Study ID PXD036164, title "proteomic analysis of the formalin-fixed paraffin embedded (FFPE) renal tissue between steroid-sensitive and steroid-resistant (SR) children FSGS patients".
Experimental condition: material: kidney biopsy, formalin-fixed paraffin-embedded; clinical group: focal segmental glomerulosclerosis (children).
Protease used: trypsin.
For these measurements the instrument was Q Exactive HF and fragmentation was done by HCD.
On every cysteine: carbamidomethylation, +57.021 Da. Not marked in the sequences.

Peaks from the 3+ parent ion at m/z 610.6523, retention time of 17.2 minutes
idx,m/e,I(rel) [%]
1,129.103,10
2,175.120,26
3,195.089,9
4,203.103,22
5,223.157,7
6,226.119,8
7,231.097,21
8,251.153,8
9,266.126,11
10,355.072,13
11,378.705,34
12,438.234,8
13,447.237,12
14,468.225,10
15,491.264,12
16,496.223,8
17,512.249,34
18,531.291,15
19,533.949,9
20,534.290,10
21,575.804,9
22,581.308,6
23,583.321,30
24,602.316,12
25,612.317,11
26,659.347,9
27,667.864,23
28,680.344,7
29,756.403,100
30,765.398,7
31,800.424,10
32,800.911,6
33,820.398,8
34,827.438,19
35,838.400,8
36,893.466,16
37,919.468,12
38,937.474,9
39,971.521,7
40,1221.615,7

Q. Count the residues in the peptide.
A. The peptide has 17 residues.

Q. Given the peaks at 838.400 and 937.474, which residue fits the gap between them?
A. Observed difference: 99.074. Matching residue: valine (V). Residue mass: 99.068.

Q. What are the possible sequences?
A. TEAGHLAGTVHPQLQDR - 99%

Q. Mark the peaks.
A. 175.120 [y1], 195.089 [GH internal], 203.103 [a2], 223.157 [HL-CO internal], 226.119 [PQ internal], 231.097 [b2], 251.153 [HL internal], 266.126 [AGH internal], 378.705 [y6²⁺], 438.234 [y7-H2O²⁺], 447.237 [y7²⁺], 468.225 [a5], 496.223 [b5], 531.291 [y4], 533.949 [y15³⁺], 575.804 [y10²⁺], 602.316 [y11-H2O²⁺], 659.347 [y5], 667.864 [y12²⁺], 680.344 [b7], 756.403 [y6], 800.424 [y15²⁺], 820.398 [b9-H2O], 838.400 [b9], 893.466 [y7], 919.468 [b10-H2O], 937.474 [b10], 1221.615 [y11]